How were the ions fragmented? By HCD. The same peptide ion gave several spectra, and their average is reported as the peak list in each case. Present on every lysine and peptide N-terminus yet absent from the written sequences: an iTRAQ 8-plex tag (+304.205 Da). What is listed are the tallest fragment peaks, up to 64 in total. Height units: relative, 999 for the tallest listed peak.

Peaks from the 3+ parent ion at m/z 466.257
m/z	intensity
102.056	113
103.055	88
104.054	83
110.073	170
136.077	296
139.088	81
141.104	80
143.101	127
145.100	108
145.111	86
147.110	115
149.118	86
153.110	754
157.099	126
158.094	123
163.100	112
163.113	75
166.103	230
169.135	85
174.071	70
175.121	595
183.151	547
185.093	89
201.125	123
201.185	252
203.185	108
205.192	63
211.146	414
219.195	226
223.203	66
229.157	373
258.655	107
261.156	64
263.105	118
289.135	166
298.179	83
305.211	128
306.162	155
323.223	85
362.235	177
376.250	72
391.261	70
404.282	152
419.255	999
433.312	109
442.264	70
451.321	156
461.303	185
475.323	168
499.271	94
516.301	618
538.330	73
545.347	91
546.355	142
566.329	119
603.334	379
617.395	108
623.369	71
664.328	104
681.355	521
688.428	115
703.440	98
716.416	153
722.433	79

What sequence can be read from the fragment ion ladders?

The precursor at m/z 466.257 with charge 3+ has a neutral mass of 1395.749 Da.

In the y series, reading runs from the C-terminus and begins at water plus a proton (19.018):
y1 175.121: +156.103 = R
y2 306.162: +131.041 = M
y4 516.301: +210.139 = a gap, perhaps L/I + P
y5 603.334: +87.033 = S
y6 716.416: +113.082 = L/I
The last y ion falls 680.34 short of MH+, which corresponds to unidentified residues

b ions: N-terminus first, starting mass one proton (1.007):
b1 419.255: +418.248 = N with the terminal +304.21
b2 566.329: +147.074 = F
b3 681.355: +115.026 = D

Reading, N- to C-terminus: NFDLS<210.139>MR (unresolved stretches are given as masses). L is written for L/I.

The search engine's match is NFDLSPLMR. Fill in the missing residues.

- PL: calculated 210.137, observed 210.139
Whole peptide: calculated 1395.749 Da, measured 1395.749.

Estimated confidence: 0.99
Peak labels: 104.054 [Imm-M]; 158.094 [y1-NH3]; 175.121 [y1]; 258.655 [y4++]; 289.135 [y2-NH3]; 298.179 [int(LSP)]; 305.211 [tag ion]; 306.162 [y2]; 391.261 [a1]; 419.255 [b1]; 499.271 [y4-NH3]; 516.301 [y4]; 538.330 [a2]; 566.329 [b2]; 603.334 [y5]; 664.328 [b3-NH3]; 681.355 [b3]; 716.416 [y6]